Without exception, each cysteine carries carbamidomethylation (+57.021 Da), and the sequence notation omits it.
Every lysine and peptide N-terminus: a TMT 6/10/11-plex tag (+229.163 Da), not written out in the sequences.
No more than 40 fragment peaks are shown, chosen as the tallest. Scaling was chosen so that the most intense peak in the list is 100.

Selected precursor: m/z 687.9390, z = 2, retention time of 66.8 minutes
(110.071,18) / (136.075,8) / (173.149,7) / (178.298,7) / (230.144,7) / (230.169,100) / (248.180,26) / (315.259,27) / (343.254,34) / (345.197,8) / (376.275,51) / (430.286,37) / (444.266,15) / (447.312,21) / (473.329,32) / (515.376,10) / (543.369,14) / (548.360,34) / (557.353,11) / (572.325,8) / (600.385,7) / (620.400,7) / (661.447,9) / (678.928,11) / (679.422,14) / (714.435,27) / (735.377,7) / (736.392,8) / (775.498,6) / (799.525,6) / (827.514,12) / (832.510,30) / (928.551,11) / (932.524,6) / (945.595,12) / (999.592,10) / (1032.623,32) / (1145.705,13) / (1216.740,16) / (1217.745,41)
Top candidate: LSIGNITAK (99%)
Modified residues: only the fixed ones | Elemental formula: C56[13C]8H113N13[15N]2O17 | Explained intensity: 66% | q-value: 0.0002 | From protein: Adaptin ear-binding coat-associated protein 1 (Necap1, Q9CR95) | Position in protein: 161-169 | Taxon: Mus musculus | Order not fixed by the main ion series: none
Assignments:
230.169 tag ion
376.275 y1
430.286 b2
343.254 b1
548.360 y3
1032.623 y8
832.510 y6
714.435 b5
315.259 a1
447.312 y2
679.422 parent-NH3++
543.369 b3
827.514 b6
945.595 y7
678.928 parent-H2O++
999.592 b8
515.376 a3
661.447 y4
600.385 b4
799.525 a6

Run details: Species listed for the study: Homo sapiens and Mus musculus. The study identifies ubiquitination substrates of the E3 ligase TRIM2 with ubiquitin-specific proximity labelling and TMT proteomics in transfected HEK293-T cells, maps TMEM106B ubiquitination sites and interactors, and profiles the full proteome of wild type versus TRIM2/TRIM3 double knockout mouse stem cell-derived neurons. Sample details: method: TMT isobaric labelling, high pH reversed-phase fractionation, nanoLC-MS/MS DDA; fraction: fraction 7. Peptides were produced with trypsin as the protease. Peptide fragmentation: HCD.